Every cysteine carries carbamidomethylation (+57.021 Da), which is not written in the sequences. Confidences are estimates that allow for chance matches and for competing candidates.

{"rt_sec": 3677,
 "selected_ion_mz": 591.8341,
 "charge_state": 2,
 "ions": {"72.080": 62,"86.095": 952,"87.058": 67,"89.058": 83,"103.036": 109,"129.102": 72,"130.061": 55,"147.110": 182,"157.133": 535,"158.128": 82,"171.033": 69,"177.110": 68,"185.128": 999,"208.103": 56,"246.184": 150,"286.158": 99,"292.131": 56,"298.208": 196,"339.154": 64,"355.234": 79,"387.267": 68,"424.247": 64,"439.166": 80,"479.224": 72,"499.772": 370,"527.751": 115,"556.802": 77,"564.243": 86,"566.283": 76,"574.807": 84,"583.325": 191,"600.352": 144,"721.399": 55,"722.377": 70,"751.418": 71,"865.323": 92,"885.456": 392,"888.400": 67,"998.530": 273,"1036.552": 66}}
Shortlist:
1) ALLGNNPAWVK: very strong, 99%
Mods: none | Chemical formula: C55H87N15O14 | Monoisotopic mass: 1181.6557 Da | Precursor mass error: -1.7 ppm | Explained intensity: 73% | Bonds covered: 7 of 10 | Neutral mass: 1181.654 Da | Stretches of unproven order: A1-L2, P7-A8
Peak identities: imm V = 72.08; imm L/I = 86.10; y1-H2O = 129.10; y1 = 147.11; a2 = 157.13; b2 = 185.13; y2 = 246.18; b3 = 298.21; b4 = 355.23; y9^2 = 499.77; b6-NH3 = 566.28; b6 = 583.33; y5 = 600.35; b8 = 751.42; y8 = 885.46; y9 = 998.53; b10 = 1036.55

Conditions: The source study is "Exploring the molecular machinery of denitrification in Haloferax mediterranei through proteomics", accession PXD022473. The specimen is from Haloferax mediterranei ATCC 33500. Conditions of this sample: strain: R-4 (ATCC 33500); material: membrane fraction (detergent micelles); genotype: wild type; treatment: anaerobic with 50 mM nitrate (denitrifying); time: 6 days anaerobic incubation; medium: 20% salt water with 0.5% yeast extract; extract: Triton X-100 solubilised membrane proteins; method: reversed-phase peptide LC, positive ESI QTOF, Auto MS/MS. The proteins were cleaved with trypsin. Fragmentation technique: CID.